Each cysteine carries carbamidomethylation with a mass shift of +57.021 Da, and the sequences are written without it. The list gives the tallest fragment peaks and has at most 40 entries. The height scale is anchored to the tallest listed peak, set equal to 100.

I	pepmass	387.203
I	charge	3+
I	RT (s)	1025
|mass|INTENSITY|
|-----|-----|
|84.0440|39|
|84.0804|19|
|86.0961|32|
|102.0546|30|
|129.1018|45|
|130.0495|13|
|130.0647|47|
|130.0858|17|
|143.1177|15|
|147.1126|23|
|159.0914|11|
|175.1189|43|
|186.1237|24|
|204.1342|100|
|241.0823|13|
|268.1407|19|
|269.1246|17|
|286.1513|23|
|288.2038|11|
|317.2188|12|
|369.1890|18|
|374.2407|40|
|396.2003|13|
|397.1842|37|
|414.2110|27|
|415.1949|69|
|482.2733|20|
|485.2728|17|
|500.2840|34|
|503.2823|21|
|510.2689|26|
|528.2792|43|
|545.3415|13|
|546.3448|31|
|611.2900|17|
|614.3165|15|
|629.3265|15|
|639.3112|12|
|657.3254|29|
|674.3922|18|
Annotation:
ion	m/z
y1 +K	147.1126
y2 +G	204.1342
y3 +I	317.2188
y4 +G	374.2407
y5 +E	503.2823
b2 +ER	286.1513
b3 +E	415.1949
b4 +I	528.2792
b5 +E	657.3254
y1-H2O	129.1018
y1-NH3	130.0858
y2-H2O	186.1237
y5-H2O	485.2728
y6-H2O	614.3165
b2-H2O	268.1407
b2-NH3	269.1246
b3-H2O	397.1842
b4-H2O	510.2689
b5-H2O	639.3112
a1	102.0546
a4	500.2840
a5	629.3265
immonium E-H2O	84.0440
immonium K-NH3	84.0804
immonium L/I	86.0961
Sequences that fit:
  EREIEEGIGK - high
Modifications: none
Calculated mass: 1158.5881 Da
Intensity explained: 71%
Backbone bonds with an ion: 8 of 9
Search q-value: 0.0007
Source protein: Large ribosomal subunit protein uL29c (KIW84_071468, A0A9D4ZW27)

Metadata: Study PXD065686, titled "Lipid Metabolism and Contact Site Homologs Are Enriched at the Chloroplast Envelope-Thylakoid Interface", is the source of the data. The sample was sourced from Lathyrus oleraceus. Experimental condition: material: chloroplast membrane fraction; extract: sucrose gradient membrane fraction, in-gel tryptic digest. Enzyme used for proteolysis: trypsin. Instrument of acquisition: Orbitrap Eclipse.